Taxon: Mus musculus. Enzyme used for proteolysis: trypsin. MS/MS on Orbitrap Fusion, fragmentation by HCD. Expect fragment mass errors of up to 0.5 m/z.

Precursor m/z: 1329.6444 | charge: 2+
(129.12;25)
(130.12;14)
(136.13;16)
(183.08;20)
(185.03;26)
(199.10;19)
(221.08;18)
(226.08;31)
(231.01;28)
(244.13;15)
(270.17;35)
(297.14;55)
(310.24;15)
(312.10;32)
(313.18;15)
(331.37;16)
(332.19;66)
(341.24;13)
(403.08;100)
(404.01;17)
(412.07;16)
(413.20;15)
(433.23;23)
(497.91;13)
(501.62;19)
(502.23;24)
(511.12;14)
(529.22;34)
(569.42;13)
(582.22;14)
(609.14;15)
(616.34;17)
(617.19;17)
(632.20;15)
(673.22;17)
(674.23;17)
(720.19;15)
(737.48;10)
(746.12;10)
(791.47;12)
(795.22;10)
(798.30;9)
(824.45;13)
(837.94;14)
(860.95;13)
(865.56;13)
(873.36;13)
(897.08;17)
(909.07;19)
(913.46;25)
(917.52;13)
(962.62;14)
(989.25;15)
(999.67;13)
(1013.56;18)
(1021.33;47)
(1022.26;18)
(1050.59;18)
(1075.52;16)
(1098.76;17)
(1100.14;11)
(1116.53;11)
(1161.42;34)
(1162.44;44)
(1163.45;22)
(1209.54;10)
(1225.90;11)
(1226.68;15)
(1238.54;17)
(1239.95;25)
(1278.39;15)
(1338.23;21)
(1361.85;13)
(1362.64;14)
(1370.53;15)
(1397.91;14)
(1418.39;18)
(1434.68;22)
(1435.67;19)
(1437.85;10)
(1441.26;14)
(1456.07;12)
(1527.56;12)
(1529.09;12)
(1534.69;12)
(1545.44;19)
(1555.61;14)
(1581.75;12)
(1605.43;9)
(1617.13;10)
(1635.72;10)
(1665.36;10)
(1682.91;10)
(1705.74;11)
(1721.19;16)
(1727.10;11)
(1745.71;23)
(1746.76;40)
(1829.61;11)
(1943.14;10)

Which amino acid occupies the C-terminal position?
That is lysine (K).

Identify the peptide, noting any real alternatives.
[+42.0106]-AAFAVDPQAPTLGSEPM[+15.9949]MLGSPTSPK (confidence 0.90); [+42.0106]-AAFAVDPQAPTLGSEPMM[+15.9949]LGSPTSPK (confidence 0.10)
The site of the modification is ambiguous.

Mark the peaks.
b4 at 403.08; b3 at 332.19; y20²⁺ at 1021.33; y11 at 1161.42; y5 at 529.22; y2-H2O at 226.08; b2 at 185.03; y1-H2O at 129.12; b9 at 913.46; b5 at 502.23; y17 at 1745.71; y14 at 1434.68; y14 M+1 at 1435.67; y18²⁺ at 909.07; y7 at 673.22; y6 at 616.34; b4 M+1 at 404.01; y3 at 331.37; y2 at 244.13; y17²⁺ at 873.36; b8-H2O at 824.45; y9 at 917.52

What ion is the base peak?
The ion observed at m/z 403.08 is b4. It represents the first 4 residues (AAFA), charge 1+.

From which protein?
Nucleoporin NUP35 (Nup35, Q8R4R6), residues 2 to 27.